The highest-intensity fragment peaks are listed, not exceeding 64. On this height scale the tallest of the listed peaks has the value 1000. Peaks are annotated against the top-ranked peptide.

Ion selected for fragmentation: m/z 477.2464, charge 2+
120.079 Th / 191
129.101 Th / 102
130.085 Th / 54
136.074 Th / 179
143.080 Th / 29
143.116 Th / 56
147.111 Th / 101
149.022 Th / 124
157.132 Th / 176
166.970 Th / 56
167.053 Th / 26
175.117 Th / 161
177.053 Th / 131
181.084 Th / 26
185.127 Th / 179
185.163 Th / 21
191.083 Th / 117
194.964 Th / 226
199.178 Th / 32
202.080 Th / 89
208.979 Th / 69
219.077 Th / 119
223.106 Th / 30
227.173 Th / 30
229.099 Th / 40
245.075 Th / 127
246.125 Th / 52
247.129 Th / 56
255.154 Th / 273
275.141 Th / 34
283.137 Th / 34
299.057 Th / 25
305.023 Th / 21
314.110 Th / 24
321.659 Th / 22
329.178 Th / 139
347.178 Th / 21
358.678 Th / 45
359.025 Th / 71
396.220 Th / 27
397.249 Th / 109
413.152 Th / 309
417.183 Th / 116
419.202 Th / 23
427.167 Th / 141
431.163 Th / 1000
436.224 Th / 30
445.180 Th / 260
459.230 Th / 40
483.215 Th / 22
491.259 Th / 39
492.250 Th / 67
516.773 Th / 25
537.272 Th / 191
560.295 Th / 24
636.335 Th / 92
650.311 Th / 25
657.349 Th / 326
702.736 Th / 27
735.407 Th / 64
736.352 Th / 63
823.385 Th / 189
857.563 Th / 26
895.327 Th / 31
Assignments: 175.117 [y1] | 436.224 [y4] | 537.272 [y5] | 636.335 [y6] | 735.407 [y7] | 219.077 [b2] | 419.202 [y4-17] | 191.083 [a2] | 120.079 [immonium F]
ID: SMVVTGGFR (99%)
Theoretical neutral mass: 952.4800 Da
Error: -1.9 ppm
Intensity explained: 15%
Bonds covered: 5 of 8
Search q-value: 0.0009

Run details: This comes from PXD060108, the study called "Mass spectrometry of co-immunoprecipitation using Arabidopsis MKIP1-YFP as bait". The material is from Arabidopsis thaliana. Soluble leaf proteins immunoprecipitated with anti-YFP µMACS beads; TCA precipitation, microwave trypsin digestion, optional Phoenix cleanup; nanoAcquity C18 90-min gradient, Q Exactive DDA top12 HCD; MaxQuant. Sample conditions: strain: Col-0; extract: anti-YFP co-immunoprecipitate. Digestion enzyme: trypsin. Spectra from Q Exactive. Fragment m/z values are singly charged equivalents where a charge could be assigned, and as recorded otherwise.